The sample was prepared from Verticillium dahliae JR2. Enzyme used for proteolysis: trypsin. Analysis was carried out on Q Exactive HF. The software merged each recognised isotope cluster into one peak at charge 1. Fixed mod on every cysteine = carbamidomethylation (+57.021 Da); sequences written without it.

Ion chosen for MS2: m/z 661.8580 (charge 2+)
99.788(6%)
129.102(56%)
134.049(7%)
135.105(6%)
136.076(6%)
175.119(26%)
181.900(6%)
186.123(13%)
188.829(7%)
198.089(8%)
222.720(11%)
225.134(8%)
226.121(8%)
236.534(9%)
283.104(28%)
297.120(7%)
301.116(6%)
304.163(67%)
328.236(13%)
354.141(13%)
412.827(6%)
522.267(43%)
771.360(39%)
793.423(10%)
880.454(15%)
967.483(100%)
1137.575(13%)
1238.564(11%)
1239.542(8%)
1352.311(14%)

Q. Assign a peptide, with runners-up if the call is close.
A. GKGISSSAIPYSR
Conf.: 99%
Close rivals: none close

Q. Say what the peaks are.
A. {"175.119": "y1", "522.267": "y4", "793.423": "y7", "880.454": "y8", "967.483": "y9", "1137.575": "y11", "186.123": "b2", "225.134": "b3-H2O", "226.121": "b3-NH3", "136.076": "Y immonium"}

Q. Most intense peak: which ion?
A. The peak at m/z 967.483 is the ion y9, which here means the last 9 residues (SSSAIPYSR), charge 1+.